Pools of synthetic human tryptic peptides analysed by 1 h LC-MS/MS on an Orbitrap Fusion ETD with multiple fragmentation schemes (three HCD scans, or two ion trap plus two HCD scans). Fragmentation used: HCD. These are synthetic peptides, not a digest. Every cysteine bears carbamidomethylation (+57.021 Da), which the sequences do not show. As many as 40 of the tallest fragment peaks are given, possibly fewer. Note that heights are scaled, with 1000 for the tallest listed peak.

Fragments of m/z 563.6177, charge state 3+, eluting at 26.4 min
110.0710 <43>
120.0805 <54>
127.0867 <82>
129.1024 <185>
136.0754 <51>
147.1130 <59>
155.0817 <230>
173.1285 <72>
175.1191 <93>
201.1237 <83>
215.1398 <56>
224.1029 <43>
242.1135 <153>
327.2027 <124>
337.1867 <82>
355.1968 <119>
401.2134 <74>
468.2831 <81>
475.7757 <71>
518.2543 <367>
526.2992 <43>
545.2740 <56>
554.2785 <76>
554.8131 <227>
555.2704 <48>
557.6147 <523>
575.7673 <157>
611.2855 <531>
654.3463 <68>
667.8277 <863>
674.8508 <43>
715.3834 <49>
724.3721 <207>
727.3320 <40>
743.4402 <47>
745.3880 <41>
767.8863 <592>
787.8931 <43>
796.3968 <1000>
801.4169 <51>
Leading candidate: PGSILADTTQRNMER (confidence 99%)
Elemental formula: C68H117N23O25S
Precursor mass error: +0.1 ppm
Backbone bonds with an ion: 8 of 14
Precursor neutral mass: 1687.831 Da
Order not fixed by the main ion series: T8-E14
Peak labels: {"y1": 175.1191, "y8(2+)": 518.2543, "y9(2+)": 575.7673, "y10(2+)": 611.2855, "y11(2+)": 667.8277, "y12(2+)": 724.3721, "y13(2+)": 767.8863, "y14(2+)": 796.3968, "b2": 155.0817, "b3": 242.1135, "b4": 355.1968, "b5": 468.2831, "b7": 654.3463, "b3-H2O": 224.1029, "b4-H2O": 337.1867, "a2": 127.0867, "a4": 327.2027, "parent-H2O(3+)": 557.6147, "int(SI-CO)": 173.1285, "int(SI)": 201.1237}